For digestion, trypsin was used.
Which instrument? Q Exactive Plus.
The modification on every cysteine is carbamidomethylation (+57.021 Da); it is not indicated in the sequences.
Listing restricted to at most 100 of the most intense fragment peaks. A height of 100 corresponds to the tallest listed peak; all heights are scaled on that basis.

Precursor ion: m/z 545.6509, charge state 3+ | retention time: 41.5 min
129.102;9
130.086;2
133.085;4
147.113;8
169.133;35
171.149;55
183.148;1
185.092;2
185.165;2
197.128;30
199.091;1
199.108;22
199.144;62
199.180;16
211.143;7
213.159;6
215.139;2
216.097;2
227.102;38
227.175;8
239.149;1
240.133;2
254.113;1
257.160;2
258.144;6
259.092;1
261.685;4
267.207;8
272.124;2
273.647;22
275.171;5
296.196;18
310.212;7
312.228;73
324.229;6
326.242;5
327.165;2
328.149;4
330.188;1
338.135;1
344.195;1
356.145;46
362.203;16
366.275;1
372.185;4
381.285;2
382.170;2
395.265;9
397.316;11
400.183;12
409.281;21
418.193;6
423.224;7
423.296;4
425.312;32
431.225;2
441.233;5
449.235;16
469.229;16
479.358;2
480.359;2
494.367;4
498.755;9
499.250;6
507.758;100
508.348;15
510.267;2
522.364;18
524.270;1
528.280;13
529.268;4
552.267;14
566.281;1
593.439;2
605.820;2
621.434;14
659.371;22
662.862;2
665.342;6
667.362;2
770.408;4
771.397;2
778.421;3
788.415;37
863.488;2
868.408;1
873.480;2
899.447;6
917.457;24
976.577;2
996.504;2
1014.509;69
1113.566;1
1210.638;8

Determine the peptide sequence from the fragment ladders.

Converting the precursor at m/z 545.6509 (3+) to neutral mass gives 1633.931 Da.

From a start of water plus a proton (19.018), the y ions read from the C-terminal end:
y1 147.113: +128.095 = K
y2 275.171: +128.058 = Q
y3 362.203: +87.032 = S
y4 449.235: +87.032 = S
y6 659.371: +210.136 = a gap that could be L/I + P
y7 788.415: +129.044 = E
y8 917.457: +129.042 = E
y9 1014.509: +97.052 = P
y11 1210.638: +196.129 = a gap that could be P + V
From the final y ion to the full peptide (MH+): 424.30 = unidentified residues

The b series goes from the N-terminus, and its starting value is a proton (1.007):
b2 199.144: +198.137 = tentatively V + V
b3 312.228: +113.084 = L/I
b4 425.312: +113.084 = L/I
b5 522.364: +97.052 = P
b6 621.434: +99.070 = V
b ion 976.577: +355.143 = unidentified residues

From these steps alone: <198.137>LLPVPEE<210.136>SSQK. L = Leu or Ile.

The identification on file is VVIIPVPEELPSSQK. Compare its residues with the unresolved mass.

198.137: VV, 198.137 by calculation
210.136: LP, 210.137 by calculation
The peptide's calculated mass is 1633.929 Da.

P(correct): 99%
Peaks accounted for: 147.113 -> y_1 | 275.171 -> y_2 | 362.203 -> y_3 | 449.235 -> y_4 | 273.647 -> y_5^2 | 659.371 -> y_6 | 330.188 -> y_6^2 | 788.415 -> y_7 | 917.457 -> y_8 | 1014.509 -> y_9 | 507.758 -> y_9^2 | 1210.638 -> y_11 | 605.820 -> y_11^2 | 199.144 -> b_2 | 312.228 -> b_3 | 425.312 -> b_4 | 522.364 -> b_5 | 621.434 -> b_6 | 976.577 -> b_9 | 129.102 -> y_1-H2O | 130.086 -> y_1-NH3 | 257.160 -> y_2-H2O | 258.144 -> y_2-NH3 | 344.195 -> y_3-H2O | 431.225 -> y_4-H2O | 528.280 -> y_5-H2O | 770.408 -> y_7-H2O | 899.447 -> y_8-H2O | 996.504 -> y_9-H2O | 498.755 -> y_9-H2O^2 | 499.250 -> y_9-NH3^2 | 171.149 -> a_2 | 397.316 -> a_4 | 494.367 -> a_5 | 593.439 -> a_6 | 169.133 -> internal PV-CO | 183.148 -> internal IP-CO | 185.092 -> internal PS | 185.165 -> internal VI-CO | 197.128 -> internal PV | 199.108 -> internal PE-CO | 199.180 -> internal II-CO | 211.143 -> internal IP | 213.159 -> internal VI | 216.097 -> internal SQ | 227.102 -> internal PE | 227.175 -> internal II | 254.113 -> internal PSS-H2O | 259.092 -> internal EE | 272.124 -> internal PSS | 310.212 -> internal IPV | 324.229 -> internal IIP | 326.242 -> internal VII | 338.135 -> internal PEE-H2O | 356.145 -> internal PEE | 400.183 -> internal PSSQ | 423.224 -> internal PVPE | 423.296 -> internal VIIP | 469.229 -> internal PEEL | 552.267 -> internal PVPEE | 566.281 -> internal PEELP